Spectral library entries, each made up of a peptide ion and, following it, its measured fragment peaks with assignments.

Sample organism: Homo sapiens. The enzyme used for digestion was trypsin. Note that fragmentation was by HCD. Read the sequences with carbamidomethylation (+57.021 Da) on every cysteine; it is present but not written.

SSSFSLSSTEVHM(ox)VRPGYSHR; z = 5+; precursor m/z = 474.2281
110.071 / 326 [immonium H]
116.071 / 177
120.081 / 816 [immonium F]
129.066 / 390
136.076 / 165 [immonium Y]
147.076 / 671 [a2+]
157.061 / 195 [b2-H2O+]
173.128 / 550 [int(SL-CO)]
175.072 / 539 [b2+]
175.119 / 602 [y1+]
201.123 / 369 [int(SL)]
207.113 / 999 [int(SF-CO)]
231.098 / 168 [int(TE)]
235.108 / 316 [int(SF)]
244.093 / 283 [b3-H2O+]
258.107 / 271
300.118 / 181
304.130 / 373 [int(SSF-H2O)]
322.140 / 195 [int(SSF)]
397.876 / 250
419.208 / 189 [y10+++]
452.228 / 153 [y11+++]
460.180 / 267
478.194 / 332 [b5-H2O+]
486.261 / 210 [y8++]
489.242 / 156
489.576 / 161
495.246 / 154 [y12+++]
495.581 / 161 [y12+++ iso1]
496.205 / 162 [b5+]
501.925 / 174
522.922 / 178
523.257 / 201
527.782 / 249 [y9-CH4SO++]
528.927 / 368 [y13+++]
529.262 / 398 [y13+++ iso1]
546.266 / 185
551.936 / 159
552.274 / 199
557.938 / 513 [y14+++]
559.780 / 495 [y9++]
565.616 / 205
574.942 / 247
575.276 / 416
580.946 / 202
581.280 / 353
586.950 / 867 [y15+++]
596.312 / 641 [y10-CH4SO++]
614.259 / 171
620.303 / 226
628.308 / 951 [y10++]
645.844 / 356 [y11-CH4SO++]
646.347 / 403 [y11-CH4SO++ iso1]
677.841 / 552 [y11++]
710.363 / 376 [y12-CH4SO++]
716.351 / 369 [y6+]
718.363 / 197
742.365 / 391 [y12++]
742.864 / 493 [y12++ iso1]
760.879 / 313
792.884 / 299 [y13++]
836.905 / 199
879.919 / 201 [y15++]
880.423 / 348 [y15++ iso1]
ID confidence: 0.99

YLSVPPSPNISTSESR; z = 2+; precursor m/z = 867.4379
101.072 / 32
110.072 / 40
126.055 / 16
129.103 / 33
136.076 / 147 [immonium Y]
138.055 / 17
147.113 / 31
159.113 / 32
169.134 / 15
175.119 / 101 [y1+]
222.564 / 24
223.156 / 56
226.119 / 29
246.181 / 22
249.160 / 132 [a2+]
251.151 / 46
261.124 / 19
262.152 / 43 [y2+]
277.155 / 185 [b2+]
282.145 / 34 [int(PPS)]
318.150 / 18
346.177 / 357 [b3-H2O+]
359.265 / 15
364.187 / 151 [b3+]
417.250 / 40
435.261 / 35
445.245 / 76 [b4-H2O+]
469.224 / 48
495.748 / 25 [y9++]
498.341 / 17
526.731 / 24
529.310 / 50
554.294 / 15
587.789 / 41 [y11++]
600.410 / 23
631.811 / 20
636.316 / 999 [y12++]
666.303 / 26 [y6+]
667.316 / 19
688.353 / 65
717.835 / 79
744.894 / 16
745.449 / 17
745.950 / 59
810.941 / 54
846.003 / 29
849.486 / 19
851.373 / 27
858.010 / 22
858.499 / 155
904.942 / 23
980.555 / 19
990.489 / 71 [y9+]
1004.592 / 16
1010.484 / 19
1067.587 / 24
1077.514 / 39 [y10+]
1139.579 / 16
1174.573 / 113 [y11+]
1184.523 / 53
1253.615 / 19 [y12-H2O+]
1271.625 / 628 [y12+]
1457.728 / 21 [y14+]
1558.918 / 25
ID confidence: 0.99

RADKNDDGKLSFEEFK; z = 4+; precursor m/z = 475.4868
120.081 / 919 [immonium F]
129.102 / 999 [y1-H2O+]
130.086 / 276 [y1-NH3+]
147.113 / 346 [y1+]
186.124 / 185 [int(GK)]
207.113 / 261 [int(SF-CO)]
226.119 / 86
227.132 / 85 [b4-H2O++]
228.146 / 95 [b2+]
235.107 / 134 [int(SF)]
241.083 / 78 [int(EE-H2O)]
259.092 / 120 [int(EE)]
271.188 / 83
276.171 / 84 [y2-H2O+]
277.118 / 134 [int(FE)]
284.153 / 132 [b5-H2O++]
284.646 / 382 [b5-NH3++]
293.158 / 102 [b5++]
294.181 / 702 [y2+]
343.173 / 697 [b3+]
350.672 / 173 [b6++]
360.201 / 202
362.528 / 115
365.856 / 86
366.187 / 99
391.538 / 78
405.213 / 197 [y3-H2O+]
406.160 / 107 [int(FEE)]
408.187 / 118 [b7++]
423.224 / 114 [y3+]
434.890 / 93
440.561 / 136
458.261 / 131
470.984 / 104 [prec-H2O++++]
471.224 / 78
471.266 / 339 [b4+]
471.482 / 160
471.732 / 102
491.738 / 85 [b9-H2O++]
492.237 / 153
500.744 / 336 [b9++]
503.258 / 90
530.258 / 81
534.255 / 201 [y4-H2O+]
535.922 / 102 [b14+++]
536.256 / 131 [b14+++ iso1]
542.788 / 125 [y9++]
548.280 / 134 [b10-H2O++]
552.267 / 356 [y4+]
557.285 / 115 [b10++]
560.279 / 115
568.283 / 81 [b5-NH3+]
586.297 / 117
600.300 / 162 [y10++]
602.329 / 79
639.307 / 86
657.815 / 111 [y11++]
699.336 / 330 [y5+]
738.857 / 81 [b13++]
786.366 / 594 [y6+]
803.384 / 82 [b14++]
815.363 / 111 [b7+]
872.386 / 122 [b8+]
899.451 / 252 [y7+]
ID confidence: 0.99